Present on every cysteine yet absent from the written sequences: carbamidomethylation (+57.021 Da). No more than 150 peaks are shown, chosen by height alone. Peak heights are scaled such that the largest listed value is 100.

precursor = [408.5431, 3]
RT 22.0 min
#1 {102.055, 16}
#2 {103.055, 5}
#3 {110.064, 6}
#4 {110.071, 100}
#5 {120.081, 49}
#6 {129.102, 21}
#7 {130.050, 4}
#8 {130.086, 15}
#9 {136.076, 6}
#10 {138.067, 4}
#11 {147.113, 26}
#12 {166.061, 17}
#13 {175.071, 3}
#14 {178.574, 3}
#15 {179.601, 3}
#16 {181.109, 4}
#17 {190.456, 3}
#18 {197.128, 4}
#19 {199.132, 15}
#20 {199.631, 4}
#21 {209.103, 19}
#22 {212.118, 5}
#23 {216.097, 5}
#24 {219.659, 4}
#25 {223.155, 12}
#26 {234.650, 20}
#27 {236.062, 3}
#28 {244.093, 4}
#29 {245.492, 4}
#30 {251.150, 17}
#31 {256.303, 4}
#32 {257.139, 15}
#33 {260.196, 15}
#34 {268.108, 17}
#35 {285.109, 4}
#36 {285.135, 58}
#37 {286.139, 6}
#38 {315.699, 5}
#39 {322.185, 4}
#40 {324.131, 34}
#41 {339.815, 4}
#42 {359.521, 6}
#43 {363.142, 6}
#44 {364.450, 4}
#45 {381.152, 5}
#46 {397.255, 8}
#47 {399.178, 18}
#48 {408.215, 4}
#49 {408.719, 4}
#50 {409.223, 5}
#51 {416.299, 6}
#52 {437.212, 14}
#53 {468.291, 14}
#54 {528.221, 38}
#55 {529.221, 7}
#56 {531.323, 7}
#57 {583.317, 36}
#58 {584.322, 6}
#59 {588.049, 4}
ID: FHNELN(deam)AHIK (99%)
Calculated mass: 1222.6095 Da; Mass error: -1.6 ppm; Share of listed intensity explained: 81%; Bond coverage: 9 of 9; Source protein: Nucleoprotein TPR (TPR, P12270); Taxon: Homo sapiens; Residues whose order the peaks leave open: none
Peak labels:
Imm-E 102.055
Imm-H 110.071
Imm-F 120.081
y1-H2O 129.102
y1-NH3 130.086
y1 147.113
internal AH-CO 181.109
y3++ 199.132
internal AH 209.103
internal NE-CO 216.097
internal HI-CO 223.155
y4++ 234.650
internal NE 244.093
internal HI 251.150
a2 257.139
y2 260.196
b2 285.135
b2 iso1 286.139
internal AHI 322.185
internal N(deam)AH 324.131
y9+++ 359.521
internal HNE-H2O 363.142
internal HNE 381.152
y3 397.255
b3 399.178
internal LN(deam)AH 437.212
y4 468.291
b4 528.221
b4 iso1 529.221
y5 583.317
y5 iso1 584.322

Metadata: The sample under study is from Homo sapiens. Conditions of this sample: method: Q Exactive, LC-MS/MS. For digestion, trypsin was used. Frag. method: HCD.